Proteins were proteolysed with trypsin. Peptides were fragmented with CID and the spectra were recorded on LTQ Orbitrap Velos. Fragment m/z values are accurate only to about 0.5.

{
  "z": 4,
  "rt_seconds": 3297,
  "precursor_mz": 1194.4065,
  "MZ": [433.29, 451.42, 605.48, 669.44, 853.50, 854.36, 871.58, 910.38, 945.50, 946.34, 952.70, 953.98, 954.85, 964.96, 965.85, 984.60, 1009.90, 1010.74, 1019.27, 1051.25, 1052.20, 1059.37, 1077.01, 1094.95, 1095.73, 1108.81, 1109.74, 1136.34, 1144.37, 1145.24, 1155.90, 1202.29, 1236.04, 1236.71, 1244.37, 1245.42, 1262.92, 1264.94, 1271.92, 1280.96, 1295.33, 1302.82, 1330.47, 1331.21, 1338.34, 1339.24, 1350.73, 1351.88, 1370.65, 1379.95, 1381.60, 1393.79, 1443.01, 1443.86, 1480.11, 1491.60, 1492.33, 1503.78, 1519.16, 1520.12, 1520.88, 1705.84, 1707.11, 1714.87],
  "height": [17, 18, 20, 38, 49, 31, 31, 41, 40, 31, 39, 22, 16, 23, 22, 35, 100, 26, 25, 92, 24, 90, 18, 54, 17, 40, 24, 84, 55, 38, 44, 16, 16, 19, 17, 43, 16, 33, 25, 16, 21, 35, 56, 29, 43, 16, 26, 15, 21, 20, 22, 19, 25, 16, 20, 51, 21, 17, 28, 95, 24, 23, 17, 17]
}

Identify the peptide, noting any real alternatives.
{"[+304.2054]-QSK[+304.2054]PVTTPEEIAQVATISANGDK[+304.2054]DIGNIISDAM[+15.9949]K[+304.2054]": "99%"}

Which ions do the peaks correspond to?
{"433.29": "b1", "451.42": "y1", "669.44": "y3", "853.50": "b10 2+ or y5-H2O", "871.58": "y5", "910.38": "b11 2+", "945.50": "b12 2+", "952.70": "b3", "984.60": "y6", "1009.90": "b13 2+", "1051.25": "y14 2+", "1059.37": "b14 2+", "1094.95": "b15 2+", "1245.42": "b18 2+", "1271.92": "b19-H2O 2+", "1280.96": "b19 2+", "1331.21": "b30 3+", "1350.73": "b7", "1351.88": "b7 isotope", "1381.60": "y10", "1705.84": "b10"}

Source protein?
60 kDa heat shock protein, mitochondrial (Hspd1, P63039, Rattus norvegicus), residues 158 to 191; number of other genes with the same peptide: 2.

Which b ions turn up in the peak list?
b1, b3, b7, b10, b11, b12, b13, b14, b15, b18, b19 and b30.